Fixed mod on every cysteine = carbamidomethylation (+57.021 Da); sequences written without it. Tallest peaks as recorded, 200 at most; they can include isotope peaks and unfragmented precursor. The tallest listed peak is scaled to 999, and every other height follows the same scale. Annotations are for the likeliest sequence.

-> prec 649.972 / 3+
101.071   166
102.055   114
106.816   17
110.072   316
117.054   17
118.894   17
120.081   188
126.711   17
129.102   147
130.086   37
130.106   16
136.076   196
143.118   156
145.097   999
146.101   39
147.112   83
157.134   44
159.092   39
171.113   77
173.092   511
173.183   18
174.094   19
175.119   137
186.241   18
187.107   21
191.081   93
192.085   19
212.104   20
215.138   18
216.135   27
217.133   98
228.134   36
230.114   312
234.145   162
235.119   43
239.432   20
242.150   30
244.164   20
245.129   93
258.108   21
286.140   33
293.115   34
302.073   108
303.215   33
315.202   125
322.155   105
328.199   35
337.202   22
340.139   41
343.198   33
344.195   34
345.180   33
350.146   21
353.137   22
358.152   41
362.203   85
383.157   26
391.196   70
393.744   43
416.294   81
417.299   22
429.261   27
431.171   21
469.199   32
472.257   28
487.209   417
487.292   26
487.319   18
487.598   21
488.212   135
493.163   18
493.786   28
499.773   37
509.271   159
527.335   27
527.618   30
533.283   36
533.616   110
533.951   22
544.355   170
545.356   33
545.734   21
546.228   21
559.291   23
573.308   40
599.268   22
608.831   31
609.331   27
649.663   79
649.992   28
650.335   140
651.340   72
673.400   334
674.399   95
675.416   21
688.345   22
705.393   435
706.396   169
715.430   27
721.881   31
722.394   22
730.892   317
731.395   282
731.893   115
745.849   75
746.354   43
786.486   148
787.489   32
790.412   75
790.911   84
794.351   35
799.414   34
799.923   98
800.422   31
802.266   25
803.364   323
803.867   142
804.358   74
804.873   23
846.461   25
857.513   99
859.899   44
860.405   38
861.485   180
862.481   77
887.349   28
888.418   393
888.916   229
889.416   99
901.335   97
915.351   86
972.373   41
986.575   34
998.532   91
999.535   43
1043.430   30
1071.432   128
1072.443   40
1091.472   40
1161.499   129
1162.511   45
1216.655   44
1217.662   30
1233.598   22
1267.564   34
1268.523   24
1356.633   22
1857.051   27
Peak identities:
mz,ion
147.112,y1
234.145,y2
362.203,y3
509.271,y4
705.393,y6
861.485,y8
998.532,y9
499.773,y9^2
573.308,y10^2
745.849,y13^2
803.364,y14^2
859.899,y15^2
888.418,y16^2
173.092,b2
230.114,b3
343.198,b4
129.102,y1-18
130.086,y1-17
216.135,y2-18
344.195,y3-18
345.180,y3-17
794.351,y14-18^2
212.104,b3-18
145.097,a2
315.202,a4
143.118,internal-GI-28
171.113,internal-GI
242.150,internal-AGI
286.140,internal-GID
472.257,internal-PVFQ
559.291,internal-PVFQS
101.071,immonium Q
110.072,immonium H
120.081,immonium F
130.106,y1-18+i
146.101,a2+i
174.094,b2+i
706.396,y6+i
746.354,y13^2+i
803.867,y14^2+i
860.405,y15^2+i
862.481,y8+i
888.916,y16^2+i
889.416,y16^2+2i
999.535,y9+i
Match: TAGIDDDDFHGVPVFQSK
Assignment confidence: confident
Modifications: none; Chemical formula: C86H126N22O30; Calculated mass: 1946.9010 Da; Intensity explained: 50%; Bond coverage: 12 of 17; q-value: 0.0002; Measured neutral mass: 1946.894 Da; Residues whose order the peaks leave open: T1-A2, G11-V12, P13-V14

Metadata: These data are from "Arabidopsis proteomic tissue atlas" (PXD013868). Derived from Arabidopsis thaliana. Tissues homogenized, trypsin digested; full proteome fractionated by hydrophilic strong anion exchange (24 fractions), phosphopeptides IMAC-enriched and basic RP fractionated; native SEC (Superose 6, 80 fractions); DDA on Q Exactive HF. The digestion used trypsin. These are HCD spectra acquired on Q Exactive HF.